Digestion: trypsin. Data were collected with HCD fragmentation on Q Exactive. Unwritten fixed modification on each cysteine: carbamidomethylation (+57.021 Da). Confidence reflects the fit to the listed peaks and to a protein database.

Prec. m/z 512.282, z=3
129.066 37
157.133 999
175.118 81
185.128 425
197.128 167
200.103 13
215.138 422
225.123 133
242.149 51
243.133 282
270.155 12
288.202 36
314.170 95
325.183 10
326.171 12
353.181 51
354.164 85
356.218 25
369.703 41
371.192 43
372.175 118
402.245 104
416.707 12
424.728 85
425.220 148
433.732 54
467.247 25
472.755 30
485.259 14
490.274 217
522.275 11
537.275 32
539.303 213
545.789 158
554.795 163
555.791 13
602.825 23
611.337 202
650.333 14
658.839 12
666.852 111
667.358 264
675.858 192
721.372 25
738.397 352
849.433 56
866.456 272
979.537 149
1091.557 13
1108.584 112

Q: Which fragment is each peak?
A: y1 = 175.118, y2 = 288.202, y3 = 402.245, y4 = 539.303, y4++ = 270.155, y5 = 667.358, y6 = 738.397, y6++ = 369.703, y7 = 866.456, y7++ = 433.732, y8 = 979.537, y8++ = 490.274, y9 = 1108.584, y9++ = 554.795, y10++ = 611.337, y11++ = 675.858, b2 = 185.128, b3 = 314.170, y4-NH3 = 522.275, y5-NH3 = 650.333, y6-NH3 = 721.372, y7-NH3 = 849.433, y7-NH3++ = 425.220, y9-NH3 = 1091.557, y9-H2O++ = 545.789, y10-NH3++ = 602.825, y11-H2O++ = 666.852, a2 = 157.133, int. QA = 200.103, int. LE-CO = 215.138, int. LE-H2O = 225.123, int. LQ = 242.149, int. LE = 243.133, int. ELQ-H2O = 353.181, int. EIE-H2O = 354.164, int. LEI = 356.218, int. ELQ = 371.192, int. EIE = 372.175, int. LEIE = 485.259

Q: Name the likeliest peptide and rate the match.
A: ALEIELQAQHNLR - 99%

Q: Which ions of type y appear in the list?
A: y1, y2, y3, y4, y5, y6, y7, y8, y9, y10 and y11.